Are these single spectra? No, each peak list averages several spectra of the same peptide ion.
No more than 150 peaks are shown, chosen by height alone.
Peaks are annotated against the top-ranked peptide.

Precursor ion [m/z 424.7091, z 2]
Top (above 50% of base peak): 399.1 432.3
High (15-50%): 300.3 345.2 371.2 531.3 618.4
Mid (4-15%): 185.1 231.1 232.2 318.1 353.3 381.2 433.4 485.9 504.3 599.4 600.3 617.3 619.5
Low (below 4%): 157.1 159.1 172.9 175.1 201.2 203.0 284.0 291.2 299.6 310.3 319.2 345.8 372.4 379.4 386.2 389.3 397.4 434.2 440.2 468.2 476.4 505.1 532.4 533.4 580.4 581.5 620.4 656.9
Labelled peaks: 232.2: y2 +GR; 345.2: y3 +L; 432.3: y4 +S; 531.3: y5 +V; 618.4: y6 +S; 231.1: b2 +DD; 318.1: b3 +S; 504.3: b5 +VS; 617.3: b6 +L; 157.1: y1-H2O; 399.1: b4-H2O; 599.4: b6-H2O; 389.3: a4; 600.3: y6-H2O or b6-NH3; 433.4: y4 isotope; 505.1: b5 isotope; 532.4: y5 isotope; 619.5: y6 isotope
Candidate: DDSVSLGR
Est. probability: 99%
Modified residues: none
Theoretical neutral mass: 847.4036 Da
Bond coverage: 5 of 7
Residues the ladder does not order: G7-R8

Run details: The origin of the sample is Escherichia coli. Peptides were fragmented with CID. Fragments were measured at unit resolution, so match them within 0.5 m/z.